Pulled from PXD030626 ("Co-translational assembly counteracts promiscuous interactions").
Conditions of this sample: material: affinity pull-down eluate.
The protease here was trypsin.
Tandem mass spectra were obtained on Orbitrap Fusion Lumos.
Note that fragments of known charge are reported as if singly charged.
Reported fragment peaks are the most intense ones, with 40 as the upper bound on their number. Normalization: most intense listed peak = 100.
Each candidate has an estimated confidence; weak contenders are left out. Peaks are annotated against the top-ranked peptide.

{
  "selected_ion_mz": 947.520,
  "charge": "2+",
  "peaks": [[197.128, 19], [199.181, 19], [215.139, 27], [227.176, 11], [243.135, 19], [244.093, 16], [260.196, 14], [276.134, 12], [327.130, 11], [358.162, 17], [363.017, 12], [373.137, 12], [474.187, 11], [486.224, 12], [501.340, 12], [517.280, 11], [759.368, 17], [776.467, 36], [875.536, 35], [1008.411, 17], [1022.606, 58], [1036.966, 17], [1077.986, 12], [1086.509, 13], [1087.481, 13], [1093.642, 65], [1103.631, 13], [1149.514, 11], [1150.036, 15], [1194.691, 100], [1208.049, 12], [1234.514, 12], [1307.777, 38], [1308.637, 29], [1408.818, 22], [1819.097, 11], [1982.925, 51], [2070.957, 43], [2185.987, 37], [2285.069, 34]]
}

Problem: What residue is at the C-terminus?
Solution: K, that is, lysine.

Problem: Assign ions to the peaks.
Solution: {"y2+": 260.196, "y4+": 501.340, "y7+": 776.467, "y8+": 875.536, "y9+": 1022.606, "y10+": 1093.642, "y11+": 1194.691, "y12+": 1307.777, "y13+": 1408.818, "b2+": 243.135, "b3+": 358.162, "b4+": 486.224, "a2+": 215.139, "int. LI-CO": 199.181, "int. LI": 227.176, "int. DQ": 244.093, "int. FQ": 276.134, "int. EDQ": 373.137, "int. EDQT": 474.187}

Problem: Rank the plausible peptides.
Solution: LEDQTLTAFVGAFQLIK - near certain

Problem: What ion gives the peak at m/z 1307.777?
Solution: m/z 1307.777: y12+, the last 12 residues (LTAFVGAFQLIK), charge 1+.

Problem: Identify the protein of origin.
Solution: Trafficking protein particle complex II-specific subunit 130 (TRS130, Q03660), residues 291 to 307.

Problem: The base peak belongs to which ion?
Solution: The identity of the m/z 1194.691 peak is y11+: the last 11 residues (TAFVGAFQLIK), charge 1+.

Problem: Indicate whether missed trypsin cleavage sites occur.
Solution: Count: 0.